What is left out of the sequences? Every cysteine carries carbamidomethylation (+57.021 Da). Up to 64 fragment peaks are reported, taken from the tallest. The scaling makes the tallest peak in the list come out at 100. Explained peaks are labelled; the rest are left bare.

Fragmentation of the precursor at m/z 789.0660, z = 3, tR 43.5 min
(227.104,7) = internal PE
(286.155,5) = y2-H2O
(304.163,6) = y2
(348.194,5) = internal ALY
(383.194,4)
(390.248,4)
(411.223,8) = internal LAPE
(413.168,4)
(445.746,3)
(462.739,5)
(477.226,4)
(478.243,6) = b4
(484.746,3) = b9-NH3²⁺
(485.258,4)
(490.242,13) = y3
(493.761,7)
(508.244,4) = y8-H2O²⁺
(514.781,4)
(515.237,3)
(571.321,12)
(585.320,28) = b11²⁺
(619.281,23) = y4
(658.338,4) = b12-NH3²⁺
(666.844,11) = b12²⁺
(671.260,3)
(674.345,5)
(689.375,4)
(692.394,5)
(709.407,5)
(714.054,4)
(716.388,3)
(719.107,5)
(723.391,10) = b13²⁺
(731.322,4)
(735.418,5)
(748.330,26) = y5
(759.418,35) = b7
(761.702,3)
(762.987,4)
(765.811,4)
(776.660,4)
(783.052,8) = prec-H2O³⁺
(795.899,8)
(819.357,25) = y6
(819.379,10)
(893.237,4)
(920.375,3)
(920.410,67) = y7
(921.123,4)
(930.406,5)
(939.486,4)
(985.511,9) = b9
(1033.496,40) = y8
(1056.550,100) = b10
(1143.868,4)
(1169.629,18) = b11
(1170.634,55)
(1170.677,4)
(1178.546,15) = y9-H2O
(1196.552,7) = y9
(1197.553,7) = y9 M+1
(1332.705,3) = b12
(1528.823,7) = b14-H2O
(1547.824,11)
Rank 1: SAYRPLAPEALYLTAEEWER
Probability correct: 0.99
Modified residues: none; Formula: C108H161N27O33; Calculated monoisotopic mass: 2364.1750 Da; Explained intensity: 69%; Source protein: Transcription-repair-coupling factor (mfd, A0A0H3C9F5); Taxon: Caulobacter vibrioides; Observed mass: 2364.176 Da; Residues whose order the peaks leave open: S1-R4, P5-A7, P8-E9, E19-R20

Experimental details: Organism(s): Caulobacter vibrioides NA1000. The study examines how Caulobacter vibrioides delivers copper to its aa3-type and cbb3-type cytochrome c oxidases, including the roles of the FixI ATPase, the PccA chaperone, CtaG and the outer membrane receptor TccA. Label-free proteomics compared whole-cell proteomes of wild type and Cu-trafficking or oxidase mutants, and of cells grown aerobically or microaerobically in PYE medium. Experimental condition: strain: NA1000; material: whole cells. The protease used was trypsin. The instrument in this experiment was timsTOF Pro.